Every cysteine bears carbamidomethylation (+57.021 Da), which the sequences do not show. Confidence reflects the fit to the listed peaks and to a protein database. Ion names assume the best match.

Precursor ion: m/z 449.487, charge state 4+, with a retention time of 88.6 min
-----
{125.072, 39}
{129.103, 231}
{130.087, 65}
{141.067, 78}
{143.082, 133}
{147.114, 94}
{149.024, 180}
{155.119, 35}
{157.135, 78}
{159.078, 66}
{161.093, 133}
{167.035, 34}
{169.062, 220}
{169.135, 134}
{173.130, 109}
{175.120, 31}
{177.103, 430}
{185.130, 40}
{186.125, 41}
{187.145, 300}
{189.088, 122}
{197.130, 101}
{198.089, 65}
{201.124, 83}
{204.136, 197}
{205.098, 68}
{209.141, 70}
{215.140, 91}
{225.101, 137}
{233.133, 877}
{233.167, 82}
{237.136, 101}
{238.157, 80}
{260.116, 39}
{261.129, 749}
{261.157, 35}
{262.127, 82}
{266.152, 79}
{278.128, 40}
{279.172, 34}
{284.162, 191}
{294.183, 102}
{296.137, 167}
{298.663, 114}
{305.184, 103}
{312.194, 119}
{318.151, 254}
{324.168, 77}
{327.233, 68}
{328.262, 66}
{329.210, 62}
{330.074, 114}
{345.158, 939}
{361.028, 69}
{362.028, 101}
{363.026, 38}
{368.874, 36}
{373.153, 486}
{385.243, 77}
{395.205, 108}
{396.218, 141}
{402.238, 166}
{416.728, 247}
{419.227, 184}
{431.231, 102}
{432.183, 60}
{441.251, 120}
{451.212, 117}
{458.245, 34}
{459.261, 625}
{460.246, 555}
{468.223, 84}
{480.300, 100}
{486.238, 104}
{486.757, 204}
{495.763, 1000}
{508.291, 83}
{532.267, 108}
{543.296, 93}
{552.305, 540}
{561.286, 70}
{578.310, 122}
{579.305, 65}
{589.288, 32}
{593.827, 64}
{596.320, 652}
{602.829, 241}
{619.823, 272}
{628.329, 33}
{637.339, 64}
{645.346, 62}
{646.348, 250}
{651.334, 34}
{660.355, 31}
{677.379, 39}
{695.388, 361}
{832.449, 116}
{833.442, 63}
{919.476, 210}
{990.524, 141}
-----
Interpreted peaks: 147.114 y1, 204.136 y2, 305.184 y3, 402.238 y4, 459.261 y5, 596.320 y6, 298.663 y6++, 695.388 y7, 832.449 y8, 416.728 y8++, 919.476 y9, 460.246 y9++, 990.524 y10, 495.763 y10++, 552.305 y11++, 602.829 y12++, 646.348 y13++, 431.231 y13+++, 833.442 y17++, 129.103 y1-H2O, 130.087 y1-NH3, 186.125 y2-H2O, 441.251 y5-H2O, 578.310 y6-H2O, 677.379 y7-H2O, 486.757 y10-H2O++, 543.296 y11-H2O++, 593.827 y12-H2O++, 637.339 y13-H2O++, 169.062 b2-H2O, 373.153 b4-H2O, 486.238 b5-H2O, 159.078 a2, 157.135 int LA-CO, 161.093 int ST-CO, 173.130 int LS-CO, 177.103 int GF-CO, 185.130 int LA, 187.145 int TL-CO, 189.088 int ST, 197.130 int TL-H2O, 201.124 int LS, 205.098 int GF, 209.141 int HV-CO, 215.140 int TL, 225.101 int SH, 237.136 int HV, 278.128 int ASH-H2O, 296.137 int ASH, 324.168 int SHV, 395.205 int ASHV
Plausible peptides:
1) EGGFLSTLASHVHGPTGK (99%)
Mods: none
Matched intensity: 60%
Bonds covered: 14 of 17
Neutral mass: 1793.919 Da
Residues the ladder does not order: G2-L5

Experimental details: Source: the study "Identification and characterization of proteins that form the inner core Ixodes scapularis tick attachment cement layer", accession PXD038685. The study covers Ixodes scapularis and Oryctolagus cuniculus. Recorded for this sample: extract: urea protein extract, trypsin digest. Proteolysis was carried out with trypsin. Run on Q Exactive HF.